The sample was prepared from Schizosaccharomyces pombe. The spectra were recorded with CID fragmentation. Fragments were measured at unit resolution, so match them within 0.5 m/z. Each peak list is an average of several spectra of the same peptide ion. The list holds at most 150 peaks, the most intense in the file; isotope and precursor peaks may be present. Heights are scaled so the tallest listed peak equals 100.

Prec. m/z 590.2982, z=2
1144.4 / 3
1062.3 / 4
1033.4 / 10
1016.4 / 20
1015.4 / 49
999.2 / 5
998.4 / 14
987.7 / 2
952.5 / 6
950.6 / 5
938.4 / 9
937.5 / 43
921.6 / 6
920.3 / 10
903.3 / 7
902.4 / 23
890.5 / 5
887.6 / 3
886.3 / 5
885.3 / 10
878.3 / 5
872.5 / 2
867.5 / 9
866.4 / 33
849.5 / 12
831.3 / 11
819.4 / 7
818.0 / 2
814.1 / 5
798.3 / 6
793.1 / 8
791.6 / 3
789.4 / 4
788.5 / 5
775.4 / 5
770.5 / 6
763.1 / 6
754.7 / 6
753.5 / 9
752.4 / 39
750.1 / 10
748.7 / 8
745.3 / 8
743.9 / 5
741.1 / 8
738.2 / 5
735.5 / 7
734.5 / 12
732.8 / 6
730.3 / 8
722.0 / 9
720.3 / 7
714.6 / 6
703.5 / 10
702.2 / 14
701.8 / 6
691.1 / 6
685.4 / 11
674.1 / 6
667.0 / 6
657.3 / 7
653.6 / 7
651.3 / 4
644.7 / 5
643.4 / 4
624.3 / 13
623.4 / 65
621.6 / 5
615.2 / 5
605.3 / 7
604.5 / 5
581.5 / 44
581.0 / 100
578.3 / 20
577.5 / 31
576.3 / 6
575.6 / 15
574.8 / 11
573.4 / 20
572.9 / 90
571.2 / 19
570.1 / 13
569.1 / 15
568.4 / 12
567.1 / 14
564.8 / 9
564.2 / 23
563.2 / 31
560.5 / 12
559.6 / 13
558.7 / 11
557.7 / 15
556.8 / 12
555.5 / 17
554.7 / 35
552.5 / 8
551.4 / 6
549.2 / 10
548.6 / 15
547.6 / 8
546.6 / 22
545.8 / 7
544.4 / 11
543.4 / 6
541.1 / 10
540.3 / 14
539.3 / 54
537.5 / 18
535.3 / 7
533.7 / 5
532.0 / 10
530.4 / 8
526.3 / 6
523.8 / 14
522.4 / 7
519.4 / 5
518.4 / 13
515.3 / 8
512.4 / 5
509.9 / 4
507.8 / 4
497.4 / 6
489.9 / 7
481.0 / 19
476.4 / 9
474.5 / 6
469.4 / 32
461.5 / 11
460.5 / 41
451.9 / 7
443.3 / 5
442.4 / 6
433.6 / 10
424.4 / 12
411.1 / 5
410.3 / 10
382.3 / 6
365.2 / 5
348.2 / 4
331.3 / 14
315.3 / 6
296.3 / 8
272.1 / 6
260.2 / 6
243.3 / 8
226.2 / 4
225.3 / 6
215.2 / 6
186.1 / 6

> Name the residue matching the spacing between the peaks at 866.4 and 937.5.
The gap is 71.1, which matches alanine (A), residue mass 71.0.

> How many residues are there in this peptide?
10 residues.

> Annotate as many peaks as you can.
215.2 a2+ | 243.3 b2+ or y2-NH3+ | 260.2 y2+ | 331.3 y3+ | 410.3 b4-H2O+ | 460.5 y4+ or y8-H2O++ | 469.4 y8++ | 539.3 b5-H2O+ | 581.0 prec-H2O++ | 623.4 y5+ | 624.3 y5+ isotope | 720.3 b6+ | 752.4 y6+ | 753.5 y6+ isotope | 831.3 b7-H2O+ | 849.5 b7+ or y7-NH3+ | 866.4 y7+ | 867.5 y7+ isotope | 902.4 b8-H2O+ | 903.3 b8-H2O+ isotope | 937.5 y8+ | 938.4 y8+ isotope

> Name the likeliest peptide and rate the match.
#1 EIANEYEALK (near certain)

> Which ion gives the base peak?
Identity of m/z 581.0: prec-H2O++ - the whole peptide after loss of water.

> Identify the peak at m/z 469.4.
The signal at m/z 469.4 is annotated y8++: the last 8 residues (ANEYEALK), charge 2+.

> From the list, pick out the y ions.
y2, y3, y5, y6, y7 and y8.

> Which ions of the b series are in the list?
b6.